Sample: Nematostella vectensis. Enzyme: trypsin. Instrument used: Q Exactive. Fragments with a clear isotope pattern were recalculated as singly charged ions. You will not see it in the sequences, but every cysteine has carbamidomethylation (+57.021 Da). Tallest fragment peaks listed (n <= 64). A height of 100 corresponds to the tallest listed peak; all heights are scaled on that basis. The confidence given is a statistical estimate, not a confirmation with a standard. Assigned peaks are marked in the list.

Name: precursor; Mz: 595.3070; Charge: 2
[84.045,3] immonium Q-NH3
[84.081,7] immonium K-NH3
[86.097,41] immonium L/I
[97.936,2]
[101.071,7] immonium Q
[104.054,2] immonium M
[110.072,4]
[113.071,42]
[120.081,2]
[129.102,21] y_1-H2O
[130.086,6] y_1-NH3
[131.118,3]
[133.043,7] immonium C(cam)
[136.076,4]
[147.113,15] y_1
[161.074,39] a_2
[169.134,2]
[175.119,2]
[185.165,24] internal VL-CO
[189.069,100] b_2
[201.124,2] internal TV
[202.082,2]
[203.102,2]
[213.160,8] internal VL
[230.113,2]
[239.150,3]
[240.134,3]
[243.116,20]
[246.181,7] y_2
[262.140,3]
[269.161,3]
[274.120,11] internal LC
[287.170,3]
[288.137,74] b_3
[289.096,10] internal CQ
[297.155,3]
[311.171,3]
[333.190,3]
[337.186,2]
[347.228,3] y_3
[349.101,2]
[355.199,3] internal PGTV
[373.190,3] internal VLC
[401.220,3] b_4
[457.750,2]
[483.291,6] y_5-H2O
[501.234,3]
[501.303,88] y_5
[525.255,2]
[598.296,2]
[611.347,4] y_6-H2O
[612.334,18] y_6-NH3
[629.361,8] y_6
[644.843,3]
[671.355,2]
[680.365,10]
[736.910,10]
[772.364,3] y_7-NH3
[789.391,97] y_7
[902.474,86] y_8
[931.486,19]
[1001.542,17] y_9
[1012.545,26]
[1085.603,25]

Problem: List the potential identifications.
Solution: GMVLCQPGTVK
Certainty: 0.99